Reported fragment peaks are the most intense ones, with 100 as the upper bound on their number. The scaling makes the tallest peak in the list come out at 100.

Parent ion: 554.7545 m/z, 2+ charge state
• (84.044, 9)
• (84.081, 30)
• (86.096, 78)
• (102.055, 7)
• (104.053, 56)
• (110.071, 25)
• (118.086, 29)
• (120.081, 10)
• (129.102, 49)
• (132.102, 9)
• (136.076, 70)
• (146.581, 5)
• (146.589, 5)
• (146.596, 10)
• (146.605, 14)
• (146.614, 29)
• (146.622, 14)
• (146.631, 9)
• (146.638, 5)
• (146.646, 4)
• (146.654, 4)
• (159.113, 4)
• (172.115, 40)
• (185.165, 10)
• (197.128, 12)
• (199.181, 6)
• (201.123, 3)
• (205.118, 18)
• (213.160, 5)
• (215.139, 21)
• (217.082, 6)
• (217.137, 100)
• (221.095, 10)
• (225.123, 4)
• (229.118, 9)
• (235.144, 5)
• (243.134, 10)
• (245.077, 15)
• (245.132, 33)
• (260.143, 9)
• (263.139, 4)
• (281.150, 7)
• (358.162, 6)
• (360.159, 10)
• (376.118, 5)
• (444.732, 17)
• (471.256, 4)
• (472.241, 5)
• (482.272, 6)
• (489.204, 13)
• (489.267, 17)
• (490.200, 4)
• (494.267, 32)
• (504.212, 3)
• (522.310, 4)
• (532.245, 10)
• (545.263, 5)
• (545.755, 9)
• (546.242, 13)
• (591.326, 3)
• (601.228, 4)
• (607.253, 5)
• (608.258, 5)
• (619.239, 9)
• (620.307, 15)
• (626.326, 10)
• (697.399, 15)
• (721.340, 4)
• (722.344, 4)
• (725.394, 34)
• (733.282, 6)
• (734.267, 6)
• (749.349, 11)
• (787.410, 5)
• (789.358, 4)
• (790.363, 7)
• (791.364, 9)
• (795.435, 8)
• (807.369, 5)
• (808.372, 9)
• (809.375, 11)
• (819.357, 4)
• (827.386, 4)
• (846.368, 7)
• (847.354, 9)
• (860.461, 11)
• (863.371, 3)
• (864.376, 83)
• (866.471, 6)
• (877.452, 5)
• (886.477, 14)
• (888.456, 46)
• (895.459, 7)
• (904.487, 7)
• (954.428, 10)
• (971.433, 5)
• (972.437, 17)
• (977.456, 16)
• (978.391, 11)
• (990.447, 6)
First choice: MLDEMKDNL
Confidence in the match: high
Modifications: none
Elemental formula: C45H77N11O17S2
Monoisotopic mass: 1107.4940 Da
Mass error: +0.4 ppm
Share of listed intensity explained: 39%
Cleavages seen: 7 of 8
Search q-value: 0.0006
From protein: COP9 signalosome complex subunit 1 (GPS1, Q13098)
Precursor neutral mass: 1107.494 Da
Stretches of unproven order: K6-D7
Labelled peaks: 84.044 is E-H2O immonium, 84.081 is K-NH3 immonium, 86.096 is L/I immonium, 102.055 is E immonium, 104.053 is M immonium, 132.102 is y1, 217.137 is a2, 229.118 is y2-NH3, 245.132 is b2, 358.162 is internal LDE, 360.159 is b3, 376.118 is internal DEM, 471.256 is y4-H2O, 472.241 is y4-NH3, 489.204 is b4, 489.267 is y4, 504.212 is internal DEMK, 546.242 is p-NH3^2+, 620.307 is y5, 749.349 is y6, 846.368 is y7-H2O, 847.354 is y7-NH3, 863.371 is b7, 864.376 is y7, 977.456 is y8

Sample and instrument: Organism: Homo sapiens. Conditions of this sample: run type: fraction series; strain: SK-N-MC expressing HLA-A*02:01; material: cells; health: Ewing sarcoma; treatment: interferon gamma; dose: 100 IU/mL; time: 24 h; extract: HLA class I peptides (bb7.2 immunoprecipitation); fraction: 8. Data were acquired on peptides that had not been treated with a protease. MS2 spectra: HCD, acquired on Orbitrap Fusion.